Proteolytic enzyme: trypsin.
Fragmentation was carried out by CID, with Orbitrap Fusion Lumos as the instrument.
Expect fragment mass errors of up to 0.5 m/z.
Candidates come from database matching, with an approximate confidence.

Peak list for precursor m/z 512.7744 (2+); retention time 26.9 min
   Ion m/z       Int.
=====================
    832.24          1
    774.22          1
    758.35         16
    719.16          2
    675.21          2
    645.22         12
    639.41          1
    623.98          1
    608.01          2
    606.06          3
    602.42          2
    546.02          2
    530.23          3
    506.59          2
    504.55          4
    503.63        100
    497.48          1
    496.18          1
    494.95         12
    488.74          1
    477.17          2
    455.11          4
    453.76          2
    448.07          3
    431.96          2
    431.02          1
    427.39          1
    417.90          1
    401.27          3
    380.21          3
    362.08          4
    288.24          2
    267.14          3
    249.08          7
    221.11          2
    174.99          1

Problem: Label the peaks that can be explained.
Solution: 249.08 b2-18; 267.14 b2; 362.08 b3-18; 380.21 b3; 401.27 y3; 477.17 b4-18; 494.95 b4; 503.63 p-18^2+; 530.23 y4; 606.06 b5-18; 645.22 y5; 719.16 b6-18; 758.35 y6

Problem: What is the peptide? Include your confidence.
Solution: EHLDELLR
Assignment confidence: high